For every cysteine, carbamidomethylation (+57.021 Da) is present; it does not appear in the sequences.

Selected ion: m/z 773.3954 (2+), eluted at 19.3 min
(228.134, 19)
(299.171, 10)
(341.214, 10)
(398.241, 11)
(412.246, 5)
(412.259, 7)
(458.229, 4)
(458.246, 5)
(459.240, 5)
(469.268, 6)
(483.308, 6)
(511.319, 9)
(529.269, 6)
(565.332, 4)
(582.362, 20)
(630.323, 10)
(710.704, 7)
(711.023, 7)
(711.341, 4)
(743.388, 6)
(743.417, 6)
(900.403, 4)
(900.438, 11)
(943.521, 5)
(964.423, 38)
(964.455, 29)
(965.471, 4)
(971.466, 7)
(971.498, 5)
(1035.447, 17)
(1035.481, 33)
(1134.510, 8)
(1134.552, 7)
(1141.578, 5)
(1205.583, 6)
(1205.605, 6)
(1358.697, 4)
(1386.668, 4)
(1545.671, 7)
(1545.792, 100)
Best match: INIAVAPLCNAM[Oxidation]SR
ID confidence: 0.90
Formula: C64H112N20O20S2; Calculated mass: 1544.7803 Da; Precursor mass error: -2.6 ppm; Backbone bonds with an ion: 5 of 13; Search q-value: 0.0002; Precursor neutral mass: 1544.776 Da; Stretches of unproven order: I1-N2, P7-R14
Ions assigned: 228.134 b2, 299.171 int NIA, 341.214 b3, 398.241 int NIAV, 412.259 b4, 511.319 b5, 565.332 b6-17, 582.362 b6, 900.438 y8-64, 964.423 y8, 971.466 y9-64, 1035.481 y9, 1134.552 y10, 1141.578 y11-64, 1205.583 y11, 1545.792 precursor

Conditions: Sample conditions: organism: Mycobacterium bovis BCG; medium: Sauton medium; extract: SDS-PAGE gel band, in-gel trypsin digest. Proteolysis: trypsin. MS instrument: TripleTOF 5600.